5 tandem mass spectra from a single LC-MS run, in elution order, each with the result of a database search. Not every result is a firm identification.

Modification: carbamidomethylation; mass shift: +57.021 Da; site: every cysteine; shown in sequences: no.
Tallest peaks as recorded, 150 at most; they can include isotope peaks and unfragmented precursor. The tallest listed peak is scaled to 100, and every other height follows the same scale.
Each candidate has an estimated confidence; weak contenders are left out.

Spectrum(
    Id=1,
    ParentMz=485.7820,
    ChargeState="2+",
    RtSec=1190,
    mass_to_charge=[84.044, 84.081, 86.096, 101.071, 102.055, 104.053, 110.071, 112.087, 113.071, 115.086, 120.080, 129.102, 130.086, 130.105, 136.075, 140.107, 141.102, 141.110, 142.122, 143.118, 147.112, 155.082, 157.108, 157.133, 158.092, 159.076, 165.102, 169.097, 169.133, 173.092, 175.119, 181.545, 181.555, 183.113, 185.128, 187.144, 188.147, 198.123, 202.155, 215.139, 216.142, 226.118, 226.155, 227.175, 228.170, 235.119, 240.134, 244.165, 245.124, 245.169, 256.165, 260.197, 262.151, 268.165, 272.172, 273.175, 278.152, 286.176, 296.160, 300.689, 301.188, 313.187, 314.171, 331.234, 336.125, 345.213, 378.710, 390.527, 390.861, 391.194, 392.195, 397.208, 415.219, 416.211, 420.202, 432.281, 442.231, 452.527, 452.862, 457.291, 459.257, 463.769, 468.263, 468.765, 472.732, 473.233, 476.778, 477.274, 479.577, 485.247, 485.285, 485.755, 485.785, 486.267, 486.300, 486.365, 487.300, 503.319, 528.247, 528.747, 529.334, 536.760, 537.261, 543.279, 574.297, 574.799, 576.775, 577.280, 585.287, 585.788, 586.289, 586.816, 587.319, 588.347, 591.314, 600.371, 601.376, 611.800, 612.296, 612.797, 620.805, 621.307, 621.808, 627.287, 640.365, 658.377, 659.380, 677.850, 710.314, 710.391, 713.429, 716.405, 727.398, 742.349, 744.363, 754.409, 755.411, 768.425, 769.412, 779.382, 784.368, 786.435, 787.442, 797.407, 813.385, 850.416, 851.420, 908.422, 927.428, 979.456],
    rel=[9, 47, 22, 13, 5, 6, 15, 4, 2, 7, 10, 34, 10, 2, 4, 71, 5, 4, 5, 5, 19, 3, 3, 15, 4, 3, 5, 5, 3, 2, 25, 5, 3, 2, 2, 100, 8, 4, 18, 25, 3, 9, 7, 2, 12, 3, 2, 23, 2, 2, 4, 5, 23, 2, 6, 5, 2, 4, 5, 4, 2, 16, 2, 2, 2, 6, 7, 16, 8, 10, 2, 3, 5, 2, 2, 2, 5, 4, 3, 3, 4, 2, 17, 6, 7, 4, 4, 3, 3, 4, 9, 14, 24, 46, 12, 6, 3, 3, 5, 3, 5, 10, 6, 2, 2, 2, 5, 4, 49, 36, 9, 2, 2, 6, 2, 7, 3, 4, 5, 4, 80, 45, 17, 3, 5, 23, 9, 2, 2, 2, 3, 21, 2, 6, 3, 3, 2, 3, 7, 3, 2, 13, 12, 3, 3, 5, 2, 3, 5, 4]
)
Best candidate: K[Propionyl]QEK[Propionyl]TPK - high
Cleavages seen: 6 of 6; Neutral mass: 969.549 Da
What each peak is:
m/z 84.081: K-NH3 immonium
m/z 129.102: y1-H2O+
m/z 485.785: p++
m/z 244.165: y2+
m/z 658.377: y5+
m/z 147.112: y1+
m/z 313.187: b2+
m/z 157.133: a1+
m/z 786.435: y6+
m/z 101.071: Q immonium
m/z 787.442: y6+ 13C
m/z 130.086: y1-NH3+
m/z 84.044: E-H2O immonium
m/z 659.380: y5+ 13C
m/z 226.155: y2-H2O+
m/z 769.412: y6-NH3+
m/z 345.213: y3+
m/z 102.055: E immonium
m/z 640.365: y5-H2O+
m/z 529.334: y4+
m/z 296.160: b2-NH3+
m/z 442.231: b3+
m/z 256.165: y4-H2O++
m/z 476.778: p-H2O++
m/z 768.425: y6-H2O+
m/z 130.105: y1-H2O+ 13C
m/z 245.169: y2+ 13C
m/z 727.398: b5+

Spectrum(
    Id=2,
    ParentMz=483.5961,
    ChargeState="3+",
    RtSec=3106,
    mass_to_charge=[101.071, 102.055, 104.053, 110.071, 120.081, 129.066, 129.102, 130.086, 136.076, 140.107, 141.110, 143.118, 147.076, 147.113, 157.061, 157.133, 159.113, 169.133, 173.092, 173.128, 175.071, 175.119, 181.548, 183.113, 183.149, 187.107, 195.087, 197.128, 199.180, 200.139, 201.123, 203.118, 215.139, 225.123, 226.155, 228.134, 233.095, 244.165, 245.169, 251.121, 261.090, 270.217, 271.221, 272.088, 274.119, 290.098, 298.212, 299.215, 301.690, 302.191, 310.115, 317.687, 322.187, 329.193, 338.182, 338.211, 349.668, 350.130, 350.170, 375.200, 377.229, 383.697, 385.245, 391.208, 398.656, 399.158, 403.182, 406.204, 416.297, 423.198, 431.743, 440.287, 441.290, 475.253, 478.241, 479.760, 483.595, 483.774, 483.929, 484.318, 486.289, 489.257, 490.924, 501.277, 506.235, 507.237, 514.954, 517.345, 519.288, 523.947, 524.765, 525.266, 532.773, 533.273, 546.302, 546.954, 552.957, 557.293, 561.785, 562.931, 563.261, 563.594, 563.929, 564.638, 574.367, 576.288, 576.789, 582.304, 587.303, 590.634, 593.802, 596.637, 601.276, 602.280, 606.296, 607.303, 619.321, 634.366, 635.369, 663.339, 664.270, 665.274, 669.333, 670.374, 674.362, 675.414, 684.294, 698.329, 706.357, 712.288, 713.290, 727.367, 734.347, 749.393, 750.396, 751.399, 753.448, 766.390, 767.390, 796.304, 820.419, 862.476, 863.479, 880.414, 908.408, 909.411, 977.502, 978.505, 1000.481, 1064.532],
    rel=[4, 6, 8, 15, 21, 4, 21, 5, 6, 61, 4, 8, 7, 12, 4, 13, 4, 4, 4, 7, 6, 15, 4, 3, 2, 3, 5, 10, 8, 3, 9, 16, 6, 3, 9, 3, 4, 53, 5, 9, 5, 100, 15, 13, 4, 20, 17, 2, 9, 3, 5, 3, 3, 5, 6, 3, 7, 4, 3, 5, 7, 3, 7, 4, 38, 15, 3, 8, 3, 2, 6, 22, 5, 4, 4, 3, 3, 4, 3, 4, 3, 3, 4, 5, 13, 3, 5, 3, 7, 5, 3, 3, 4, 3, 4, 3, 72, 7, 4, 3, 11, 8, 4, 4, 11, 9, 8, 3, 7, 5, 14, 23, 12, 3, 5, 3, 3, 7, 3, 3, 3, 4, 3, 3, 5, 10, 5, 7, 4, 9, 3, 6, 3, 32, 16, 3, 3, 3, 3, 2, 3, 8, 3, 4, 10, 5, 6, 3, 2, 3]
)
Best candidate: K[Propionyl]ISSDLDGHPVPK - high
Cleavages seen: 9 of 12; Protein: Transketolase (TKT, P29401); Neutral mass: 1447.766 Da
What each peak is:
m/z 270.217: a2+
m/z 244.165: y2+
m/z 749.393: y7+
m/z 440.287: y4+
m/z 129.102: y1-H2O+
m/z 290.098: int SSD
m/z 298.212: b2+
m/z 750.396: y7+ 13C
m/z 110.071: H immonium
m/z 271.221: a2+ 13C
m/z 157.133: a1+
m/z 272.088: int SSD-H2O
m/z 147.113: y1+
m/z 226.155: y2-H2O+
m/z 576.288: y11++
m/z 862.476: y8+
m/z 576.789: y11++ 13C
m/z 634.366: y6+
m/z 587.303: b5+
m/z 385.245: b3+
m/z 977.502: y9+
m/z 431.743: y8++
m/z 130.086: y1-NH3+
m/z 245.169: y2+ 13C
m/z 310.115: int DGH
m/z 441.290: y4+ 13C
m/z 375.200: y7++
m/z 532.773: y10++
m/z 391.208: int GHPV
m/z 863.479: y8+ 13C
m/z 403.182: int ISSD
m/z 317.687: y6++
m/z 635.369: y6+ 13C
m/z 978.505: y9+ 13C
m/z 533.273: y10++ 13C
m/z 751.399: y7+ 13C2
m/z 1064.532: y10+
m/z 483.595: p+++
m/z 483.929: p+++ 13C
m/z 489.257: y9++
m/z 423.198: int LDGH
m/z 299.215: b2+ 13C

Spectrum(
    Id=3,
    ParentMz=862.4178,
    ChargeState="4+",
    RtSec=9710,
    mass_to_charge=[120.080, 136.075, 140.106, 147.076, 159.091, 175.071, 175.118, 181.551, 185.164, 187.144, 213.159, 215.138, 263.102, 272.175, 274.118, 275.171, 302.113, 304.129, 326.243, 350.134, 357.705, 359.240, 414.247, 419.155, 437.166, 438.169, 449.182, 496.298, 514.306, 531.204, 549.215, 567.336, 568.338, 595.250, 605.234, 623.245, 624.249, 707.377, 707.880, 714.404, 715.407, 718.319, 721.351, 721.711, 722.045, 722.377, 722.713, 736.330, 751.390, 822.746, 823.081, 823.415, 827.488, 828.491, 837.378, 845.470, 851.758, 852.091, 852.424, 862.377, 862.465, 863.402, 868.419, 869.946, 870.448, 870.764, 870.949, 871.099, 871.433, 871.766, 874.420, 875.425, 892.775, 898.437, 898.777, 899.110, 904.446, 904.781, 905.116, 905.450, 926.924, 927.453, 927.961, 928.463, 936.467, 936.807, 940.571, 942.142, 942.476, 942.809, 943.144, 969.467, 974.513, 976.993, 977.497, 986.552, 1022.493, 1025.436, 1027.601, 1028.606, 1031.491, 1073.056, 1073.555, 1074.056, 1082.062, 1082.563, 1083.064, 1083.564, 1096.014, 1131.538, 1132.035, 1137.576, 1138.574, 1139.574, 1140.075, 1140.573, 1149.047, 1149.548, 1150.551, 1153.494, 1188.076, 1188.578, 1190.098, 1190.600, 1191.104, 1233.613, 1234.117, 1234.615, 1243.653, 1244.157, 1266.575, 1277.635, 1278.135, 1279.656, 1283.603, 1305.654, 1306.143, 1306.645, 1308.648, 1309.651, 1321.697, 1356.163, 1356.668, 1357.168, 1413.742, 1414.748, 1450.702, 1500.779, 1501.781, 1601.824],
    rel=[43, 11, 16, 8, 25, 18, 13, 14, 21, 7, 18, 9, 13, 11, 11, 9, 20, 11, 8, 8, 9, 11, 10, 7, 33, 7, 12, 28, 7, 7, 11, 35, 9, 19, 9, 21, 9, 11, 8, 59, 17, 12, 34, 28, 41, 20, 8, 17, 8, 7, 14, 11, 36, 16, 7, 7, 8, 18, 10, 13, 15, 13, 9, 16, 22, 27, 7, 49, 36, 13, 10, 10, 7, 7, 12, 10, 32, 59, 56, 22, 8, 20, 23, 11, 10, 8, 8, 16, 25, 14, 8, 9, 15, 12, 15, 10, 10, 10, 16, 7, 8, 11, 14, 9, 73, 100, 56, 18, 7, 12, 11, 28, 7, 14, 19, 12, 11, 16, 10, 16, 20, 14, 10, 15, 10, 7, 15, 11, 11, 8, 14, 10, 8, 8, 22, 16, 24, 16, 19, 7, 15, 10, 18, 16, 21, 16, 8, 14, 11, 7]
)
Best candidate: SSFDWLTGSSTDPLVDHTSPSSDSLLFAHK[Propionyl]R - high
Cleavages seen: 24 of 30; Protein: DNA-dependent protein kinase catalytic subunit (PRKDC, P78527); Neutral mass: 3445.642 Da
What each peak is:
m/z 1082.563: y19++ 13C
m/z 1082.062: y19++
m/z 904.781: y25+++ 13C
m/z 714.404: y5+
m/z 1083.064: y19++ 13C2
m/z 905.116: y25+++ 13C2
m/z 871.099: y24+++ 13C
m/z 120.080: F immonium
m/z 722.045: y19+++ 13C
m/z 827.488: y6+
m/z 871.433: y24+++ 13C2
m/z 567.336: y4+
m/z 437.166: b4+
m/z 904.446: y25+++
m/z 496.298: y3+
m/z 721.711: y19+++
m/z 870.764: y24+++
m/z 942.476: y26+++ 13C
m/z 159.091: W immonium
m/z 927.961: y16++ 13C
m/z 870.448: y15++ 13C
m/z 905.450: y25+++ 13C3
m/z 623.245: b5+
m/z 1413.742: y12+
m/z 185.164: int LV-CO
m/z 722.377: y19+++ 13C2
m/z 302.113: int DW
m/z 927.453: y16++
m/z 595.250: a5+
m/z 1140.075: y20++ 13C
m/z 175.071: b2+
m/z 1356.668: y25++ 13C
m/z 213.159: int LV
m/z 1083.564: y19++ 13C3
m/z 852.091: y23+++ 13C
m/z 715.407: y5+ 13C
m/z 736.330: b6+
m/z 942.142: y26+++
m/z 1414.748: y12+ 13C
m/z 869.946: y15++
m/z 1357.168: y25++ 13C2
m/z 1027.601: y8+
m/z 1149.548: p+++
m/z 1305.654: y24++
m/z 828.491: y6+ 13C
m/z 1234.117: y22++ 13C
m/z 977.497: y17++ 13C
m/z 1190.600: y21++ 13C
m/z 823.081: y22+++ 13C
m/z 942.809: y26+++ 13C2
m/z 1139.574: y20++
m/z 1500.779: y13+
m/z 1073.555: y19-H2O++ 13C
m/z 871.766: y24+++ 13C3
m/z 263.102: int FD
m/z 175.118: y1+
m/z 976.993: y17++
m/z 718.319: b6-H2O+
m/z 1140.573: y20++ 13C2
m/z 449.182: int FDW
m/z 304.129: b3-H2O+
m/z 1234.615: y22++ 13C2
m/z 707.377: y12++
m/z 274.118: int DW-CO
m/z 823.415: y22+++ 13C2
m/z 1501.781: y13+ 13C
m/z 1073.056: y19-H2O++
m/z 359.240: y2+
m/z 928.463: y16++ 13C2
m/z 1356.163: y25++
m/z 1190.098: y21++
m/z 1191.104: y21++ 13C2
m/z 414.247: y6++
m/z 852.424: y23+++ 13C2
m/z 357.705: y5++
m/z 1074.056: y19-H2O++ 13C2
m/z 605.234: b5-H2O+
m/z 215.138: int LT
m/z 568.338: y4+ 13C
m/z 624.249: b5+ 13C
m/z 940.571: y7+
m/z 707.880: y12++ 13C
m/z 350.134: int SFD
m/z 851.758: y23+++
m/z 147.076: a2+
m/z 943.144: y26+++ 13C3
m/z 722.713: y19+++ 13C3
m/z 438.169: b4+ 13C
m/z 187.144: int LT-CO
m/z 1233.613: y22++
m/z 837.378: b7+
m/z 1028.606: y8+ 13C
m/z 419.155: b4-H2O+
m/z 1601.824: y14+
m/z 514.306: y8++
m/z 822.746: y22+++
m/z 870.949: y15++ 13C2

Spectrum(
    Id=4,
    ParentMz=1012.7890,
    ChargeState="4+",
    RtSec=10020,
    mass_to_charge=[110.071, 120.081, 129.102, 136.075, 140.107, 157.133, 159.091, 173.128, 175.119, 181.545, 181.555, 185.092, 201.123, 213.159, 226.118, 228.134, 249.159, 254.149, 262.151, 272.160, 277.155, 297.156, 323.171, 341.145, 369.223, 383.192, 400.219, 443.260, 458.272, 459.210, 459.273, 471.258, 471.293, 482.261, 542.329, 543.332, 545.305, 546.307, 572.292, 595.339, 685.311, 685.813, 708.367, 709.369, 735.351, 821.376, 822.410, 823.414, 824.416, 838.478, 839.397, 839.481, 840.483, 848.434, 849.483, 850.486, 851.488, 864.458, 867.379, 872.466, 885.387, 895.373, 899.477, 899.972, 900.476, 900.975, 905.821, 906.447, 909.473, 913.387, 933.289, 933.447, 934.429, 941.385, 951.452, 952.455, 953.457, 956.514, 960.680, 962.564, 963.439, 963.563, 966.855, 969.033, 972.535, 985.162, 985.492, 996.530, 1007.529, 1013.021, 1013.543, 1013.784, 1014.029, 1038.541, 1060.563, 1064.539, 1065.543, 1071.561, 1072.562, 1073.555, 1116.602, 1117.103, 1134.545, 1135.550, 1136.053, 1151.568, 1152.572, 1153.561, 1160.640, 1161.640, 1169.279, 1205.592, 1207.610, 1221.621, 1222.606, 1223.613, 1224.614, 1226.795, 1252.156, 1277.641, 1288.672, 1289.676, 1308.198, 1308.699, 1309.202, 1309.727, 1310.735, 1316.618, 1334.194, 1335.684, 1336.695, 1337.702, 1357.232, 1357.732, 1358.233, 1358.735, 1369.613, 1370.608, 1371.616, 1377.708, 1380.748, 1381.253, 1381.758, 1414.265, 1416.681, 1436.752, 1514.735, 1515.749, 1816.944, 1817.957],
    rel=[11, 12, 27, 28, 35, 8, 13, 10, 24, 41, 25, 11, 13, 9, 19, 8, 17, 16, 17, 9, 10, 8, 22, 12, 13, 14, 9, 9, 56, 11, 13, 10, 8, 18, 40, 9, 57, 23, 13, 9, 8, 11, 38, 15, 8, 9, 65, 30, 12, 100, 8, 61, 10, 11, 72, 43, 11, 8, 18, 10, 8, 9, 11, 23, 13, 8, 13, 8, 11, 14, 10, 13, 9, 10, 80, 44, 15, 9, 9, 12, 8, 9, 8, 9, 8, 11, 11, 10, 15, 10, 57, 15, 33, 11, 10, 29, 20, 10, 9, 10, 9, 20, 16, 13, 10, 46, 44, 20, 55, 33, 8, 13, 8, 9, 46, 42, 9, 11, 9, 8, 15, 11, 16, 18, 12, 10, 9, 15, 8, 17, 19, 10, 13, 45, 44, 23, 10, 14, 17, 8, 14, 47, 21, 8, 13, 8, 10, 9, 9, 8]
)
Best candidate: VKATAAPAGAPPQPQDLEFTKLPN[Deamidated]GLVIASLENYSPVSR - high
Cleavages seen: 17 of 38; Protein: Cytochrome b-c1 complex subunit 2, mitochondrial (UQCRC2, P22695); Neutral mass: 4047.127 Da
What each peak is:
m/z 838.478: b10+
m/z 951.452: y8+
m/z 822.410: y7+
m/z 839.481: b10+ 13C
m/z 545.305: y5+
m/z 458.272: y4+
m/z 1160.640: b13+
m/z 1222.606: y11+
m/z 1151.568: y10+
m/z 952.455: y8+ 13C
m/z 1152.572: y10+ 13C
m/z 1223.613: y11+ 13C
m/z 542.329: b6+
m/z 708.367: y6+
m/z 1161.640: b13+ 13C
m/z 823.414: y7+ 13C
m/z 1064.539: y9+
m/z 136.075: Y immonium
m/z 175.119: y1+
m/z 899.972: y17-H2O++
m/z 546.307: y5+ 13C
m/z 323.171: int PPQ
m/z 1065.543: y9+ 13C
m/z 1117.103: b22++ 13C
m/z 1336.695: y12+ 13C
m/z 226.118: int PQ
m/z 482.261: int PN[Deamidated]GLV
m/z 1335.684: y12+
m/z 262.151: y2+
m/z 1134.545: y10-NH3+
m/z 254.149: int IAS-H2O
m/z 953.457: y8+ 13C2
m/z 709.369: y6+ 13C
m/z 383.192: int LPN[Deamidated]G
m/z 1357.232: b27++
m/z 933.447: y8-H2O+
m/z 900.476: y17-H2O++ 13C
m/z 1135.550: y10-NH3+ 13C
m/z 459.273: y4+ 13C
m/z 201.123: int SL
m/z 341.145: int PQD
m/z 824.416: y7+ 13C2
m/z 120.081: F immonium
m/z 1038.541: y28+++
m/z 185.092: int SP
m/z 840.483: b10+ 13C2
m/z 1337.702: y12+ 13C2
m/z 173.128: int SL-CO
m/z 213.159: int LV
m/z 934.429: y8-NH3+
m/z 543.332: b6+ 13C
m/z 272.160: int IAS
m/z 956.514: y18-H2O++
m/z 1224.614: y11+ 13C2
m/z 1116.602: b22++
m/z 1816.944: y17+
m/z 1817.957: y17+ 13C
m/z 297.156: int APAG
m/z 900.975: y17-H2O++ 13C2
m/z 471.293: b5+

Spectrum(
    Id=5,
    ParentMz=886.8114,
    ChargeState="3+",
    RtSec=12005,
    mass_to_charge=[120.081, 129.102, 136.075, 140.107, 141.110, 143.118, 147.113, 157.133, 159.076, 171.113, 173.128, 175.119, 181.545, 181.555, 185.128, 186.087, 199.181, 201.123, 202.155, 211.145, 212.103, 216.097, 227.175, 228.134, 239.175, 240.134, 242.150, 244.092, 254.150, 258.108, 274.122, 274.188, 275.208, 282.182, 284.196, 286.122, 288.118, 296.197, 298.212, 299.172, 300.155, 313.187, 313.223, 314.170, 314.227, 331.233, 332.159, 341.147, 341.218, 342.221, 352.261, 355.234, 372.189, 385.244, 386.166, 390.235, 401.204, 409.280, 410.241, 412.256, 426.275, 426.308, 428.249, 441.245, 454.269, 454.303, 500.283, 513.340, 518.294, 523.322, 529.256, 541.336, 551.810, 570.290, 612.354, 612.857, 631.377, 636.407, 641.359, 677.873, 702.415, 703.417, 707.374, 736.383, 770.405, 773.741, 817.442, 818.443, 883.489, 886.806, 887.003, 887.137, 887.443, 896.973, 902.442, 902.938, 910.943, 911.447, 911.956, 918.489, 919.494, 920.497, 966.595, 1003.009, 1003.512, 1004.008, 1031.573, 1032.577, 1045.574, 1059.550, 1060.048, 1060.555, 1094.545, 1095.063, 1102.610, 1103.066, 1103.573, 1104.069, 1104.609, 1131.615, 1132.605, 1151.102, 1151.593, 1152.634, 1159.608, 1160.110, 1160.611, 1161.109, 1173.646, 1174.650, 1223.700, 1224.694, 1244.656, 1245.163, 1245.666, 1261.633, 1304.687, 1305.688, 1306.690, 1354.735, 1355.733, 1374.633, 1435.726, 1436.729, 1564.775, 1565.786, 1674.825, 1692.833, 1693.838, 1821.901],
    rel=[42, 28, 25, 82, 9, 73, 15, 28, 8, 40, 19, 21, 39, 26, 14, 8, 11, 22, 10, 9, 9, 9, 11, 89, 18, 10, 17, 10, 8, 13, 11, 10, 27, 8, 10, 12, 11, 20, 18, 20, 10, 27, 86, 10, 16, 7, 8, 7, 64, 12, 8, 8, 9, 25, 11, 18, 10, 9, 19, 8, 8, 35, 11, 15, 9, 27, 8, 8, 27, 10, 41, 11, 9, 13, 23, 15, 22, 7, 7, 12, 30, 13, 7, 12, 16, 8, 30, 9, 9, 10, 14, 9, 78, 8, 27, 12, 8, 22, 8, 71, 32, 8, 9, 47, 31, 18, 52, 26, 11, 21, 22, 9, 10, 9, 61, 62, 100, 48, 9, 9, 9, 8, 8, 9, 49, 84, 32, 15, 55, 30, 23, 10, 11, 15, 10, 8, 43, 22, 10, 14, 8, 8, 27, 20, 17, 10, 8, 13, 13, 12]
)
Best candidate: GLGILSLK[Propionyl]QQEMMAALTDAIQDKK - moderate
Neutral mass: 2657.412 Da
What each peak is:
m/z 1103.573: y19++ 13C
m/z 228.134: b3+
m/z 313.223: a4+
m/z 1160.110: y20++ 13C
m/z 143.118: a2+
m/z 918.489: y8+
m/z 341.218: b4+
m/z 1103.066: y19++
m/z 1102.610: y10+
m/z 1173.646: y11+
m/z 1031.573: y9+
m/z 1159.608: y20++
m/z 1104.069: y19++ 13C2
m/z 1003.009: y17++
m/z 1304.687: y12+
m/z 171.113: b2+
m/z 426.308: a5+
m/z 1160.611: y20++ 13C2
m/z 919.494: y8+ 13C
m/z 1003.512: y17++ 13C
m/z 702.415: y6+
m/z 1174.650: y11+ 13C
m/z 817.442: y7+
m/z 129.102: y1-H2O+
m/z 157.133: int AL-CO
m/z 518.294: y4+
m/z 275.208: y2+
m/z 313.187: int K[Propionyl]Q
m/z 454.303: b5+
m/z 1435.726: y13+
m/z 902.442: y16-NH3++
m/z 1032.577: y9+ 13C
m/z 385.244: int SLK[Propionyl]
m/z 612.354: b11++
m/z 1223.700: b11+
m/z 631.377: y5+
m/z 1060.048: y18++ 13C
m/z 1305.688: y12+ 13C
m/z 201.123: int LS
m/z 1059.550: y18++
m/z 1436.729: y13+ 13C
m/z 173.128: int LS-CO
m/z 1004.008: y17++ 13C2
m/z 298.212: int LK[Propionyl]
m/z 390.235: y3+
m/z 1564.775: y14+
m/z 242.150: int IQ
m/z 770.405: b14-NH3++
m/z 314.227: a4+ 13C
m/z 147.113: y1+
m/z 441.245: int K[Propionyl]QQ
m/z 612.857: b11++ 13C
m/z 1161.109: y20++ 13C3
m/z 1245.163: y22++ 13C
m/z 185.128: int AL
m/z 1354.735: b12+
m/z 1692.833: y15+
m/z 1693.838: y15+ 13C
m/z 703.417: y6+ 13C
m/z 570.290: int K[Propionyl]QQE
m/z 258.108: int QE
m/z 342.221: b4+ 13C
m/z 902.938: y16-NH3++ 13C
m/z 677.873: b12++
m/z 227.175: int IL
m/z 1244.656: y22++
m/z 199.181: int IL-CO
m/z 541.336: b6+
m/z 386.166: int QQE
m/z 288.118: int TDA
m/z 274.122: int MAA
m/z 1094.545: y19-NH3++
m/z 244.092: int QD
m/z 1245.666: y22++ 13C2
m/z 1224.694: b11+ 13C
m/z 886.806: p+++
m/z 1565.786: y14+ 13C
m/z 284.196: int LGI
m/z 401.204: int ALTD
m/z 300.155: int DAI
m/z 1306.690: y12+ 13C2
m/z 523.322: b6-H2O+
m/z 818.443: y7+ 13C
m/z 216.097: int QD-CO
m/z 966.595: b9+
m/z 887.137: p+++ 13C
m/z 372.189: int QDK
m/z 551.810: y10++
m/z 1060.555: y18++ 13C2
m/z 1151.102: y20-NH3++
m/z 1355.733: b12+ 13C
m/z 910.943: y16++
m/z 500.283: y4-H2O+
m/z 513.340: a6+
m/z 1674.825: y15-H2O+
m/z 920.497: y8+ 13C2
m/z 636.407: b7-H2O+

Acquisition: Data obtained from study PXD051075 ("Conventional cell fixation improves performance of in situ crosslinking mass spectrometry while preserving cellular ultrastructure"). The study covers Escherichia coli and Homo sapiens. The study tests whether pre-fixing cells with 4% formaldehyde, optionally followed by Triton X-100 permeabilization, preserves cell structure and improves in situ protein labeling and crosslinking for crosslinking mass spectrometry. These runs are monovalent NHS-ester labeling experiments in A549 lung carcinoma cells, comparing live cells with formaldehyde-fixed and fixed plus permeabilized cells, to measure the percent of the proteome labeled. Experimental condition: strain: A549; material: cells; treatment: 4% formaldehyde fixation; dose: 1 mM labeling reagent; time: 30 min labeling; medium: Ham's F-12K with 10% FBS. Enzymatic digestion was performed using trypsin. Which instrument and fragmentation? Orbitrap Eclipse and HCD.